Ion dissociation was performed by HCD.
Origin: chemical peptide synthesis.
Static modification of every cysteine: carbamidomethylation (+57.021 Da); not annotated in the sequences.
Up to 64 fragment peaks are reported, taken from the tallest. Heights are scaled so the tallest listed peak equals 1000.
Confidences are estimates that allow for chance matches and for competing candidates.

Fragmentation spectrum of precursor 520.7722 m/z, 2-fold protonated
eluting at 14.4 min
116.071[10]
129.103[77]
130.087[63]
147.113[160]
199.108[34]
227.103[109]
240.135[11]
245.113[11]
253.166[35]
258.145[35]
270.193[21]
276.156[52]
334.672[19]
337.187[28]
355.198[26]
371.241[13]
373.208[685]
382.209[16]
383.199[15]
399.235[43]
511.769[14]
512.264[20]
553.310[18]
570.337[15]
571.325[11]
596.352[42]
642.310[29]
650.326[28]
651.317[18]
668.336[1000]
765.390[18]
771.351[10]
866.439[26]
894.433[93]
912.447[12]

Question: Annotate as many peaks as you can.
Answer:
* 147.113 = y1
* 276.156 = y2
* 373.208 = y3
* 642.310 = y6
* 771.351 = y7
* 270.193 = b2
* 399.235 = b3
* 553.310 = b5
* 668.336 = b6
* 334.672 = b6²⁺
* 765.390 = b7
* 383.199 = b7²⁺
* 894.433 = b8
* 129.103 = y1-H2O
* 130.087 = y1-NH3
* 258.145 = y2-H2O
* 355.198 = y3-H2O
* 253.166 = b2-NH3
* 382.209 = b3-NH3
* 240.135 = b4-NH3²⁺
* 650.326 = b6-H2O
* 651.317 = b6-NH3
* 371.241 = a3
* 866.439 = a8
* 511.769 = p-H2O²⁺
* 512.264 = p-NH3²⁺
* 199.108 = int EP-CO
* 227.103 = int EP

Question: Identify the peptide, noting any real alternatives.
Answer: LREPGDPEK (firm, 99%)

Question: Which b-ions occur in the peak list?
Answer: b2, b3, b5, b6, b7 and b8.

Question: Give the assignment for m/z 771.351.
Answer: At m/z 771.351 the ion is y7, which denotes the last 7 residues (EPGDPEK), charge 1+.

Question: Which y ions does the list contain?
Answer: y1, y2, y3, y6 and y7.

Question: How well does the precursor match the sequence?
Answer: m/z (calc) = 520.7722; error = 0.0 ppm.